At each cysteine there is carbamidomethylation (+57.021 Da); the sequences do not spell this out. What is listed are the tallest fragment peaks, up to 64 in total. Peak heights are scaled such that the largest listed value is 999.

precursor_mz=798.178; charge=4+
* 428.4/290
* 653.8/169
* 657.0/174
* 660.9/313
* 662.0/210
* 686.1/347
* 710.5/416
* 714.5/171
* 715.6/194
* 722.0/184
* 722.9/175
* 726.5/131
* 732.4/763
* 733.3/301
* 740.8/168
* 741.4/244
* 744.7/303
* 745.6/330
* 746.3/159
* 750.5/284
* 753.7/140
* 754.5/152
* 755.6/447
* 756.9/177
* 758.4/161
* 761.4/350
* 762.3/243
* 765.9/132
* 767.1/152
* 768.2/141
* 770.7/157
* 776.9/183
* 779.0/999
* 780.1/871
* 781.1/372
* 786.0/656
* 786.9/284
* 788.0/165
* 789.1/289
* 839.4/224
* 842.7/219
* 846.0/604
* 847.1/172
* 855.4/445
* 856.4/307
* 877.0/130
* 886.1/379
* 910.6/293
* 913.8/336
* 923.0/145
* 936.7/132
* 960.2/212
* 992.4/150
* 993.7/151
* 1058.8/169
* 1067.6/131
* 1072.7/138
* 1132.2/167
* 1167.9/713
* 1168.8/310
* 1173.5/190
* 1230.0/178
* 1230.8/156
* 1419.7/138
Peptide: IVLAASGVDHDELVSIAEPLLSDIPTATGTGK
Confidence in the match: 0.90
PTMs: none | Monoisotopic mass: 3188.6816 Da | Intensity explained: 30% | Backbone bonds with an ion: 8 of 31 | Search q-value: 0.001 | Precursor neutral mass: 3188.683 Da | Order not shown by the fragments: I1-E12, P19-I24, P25-K32
Marked peaks: 660.9 b_13(2+) | 686.1 y_14(2+) | 710.5 b_14(2+) | 732.4 y_8 | 733.3 y_8 iso1 | 750.5 y_15(2+) | 786.0 y_16(2+) | 842.7 y_17(2+) | 846.0 b_17(2+) | 886.1 y_18(2+) | 910.6 b_18(2+) | 992.4 y_20(2+) | 1173.5 b_23(2+) or y_23-H2O(2+) | 1230.0 b_24(2+) | 1419.7 b_14

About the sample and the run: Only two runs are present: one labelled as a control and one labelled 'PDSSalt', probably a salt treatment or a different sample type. Proteins were digested with trypsin. Fragmentation used: CID. Fragment tolerance: 0.5 m/z.